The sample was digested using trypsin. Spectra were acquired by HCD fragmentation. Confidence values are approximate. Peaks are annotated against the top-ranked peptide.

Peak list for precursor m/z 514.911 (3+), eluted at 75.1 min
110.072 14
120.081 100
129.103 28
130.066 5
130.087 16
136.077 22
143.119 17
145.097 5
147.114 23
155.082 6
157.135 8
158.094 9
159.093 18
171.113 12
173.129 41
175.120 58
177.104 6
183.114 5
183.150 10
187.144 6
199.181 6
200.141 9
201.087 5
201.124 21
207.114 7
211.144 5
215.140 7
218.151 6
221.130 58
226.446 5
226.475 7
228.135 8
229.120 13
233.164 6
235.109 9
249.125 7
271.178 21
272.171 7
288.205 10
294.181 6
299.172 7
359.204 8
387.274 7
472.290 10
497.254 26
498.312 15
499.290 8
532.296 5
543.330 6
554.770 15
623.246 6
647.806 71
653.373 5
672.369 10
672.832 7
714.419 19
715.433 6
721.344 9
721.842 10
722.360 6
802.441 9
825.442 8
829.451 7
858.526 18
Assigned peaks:
175.120,y1 +R
272.171,y2 +P
359.204,y3 +S
472.290,y4 +I
543.330,y5 +A
672.369,y6 +E
497.254,y9^2 +ALD[Cation:Na]
554.770,y10^2 +D
647.806,y11^2 +W
721.344,y12^2 +F
249.125,b2 +TF
158.094,y1-NH3
228.135,y4-NH3^2
221.130,a2
173.129,internal IS-CO
183.114,internal IS-H2O
201.087,internal EA
201.124,internal IS
120.081,immonium F
159.093,immonium W
721.842,y12^2 M+1
Peptide: TFWDALDEAISPR and a sodium ion in place of a proton (+21.982 Da), position not fixed by the fragments (confidence 0.90)
Observed mass: 1541.711 Da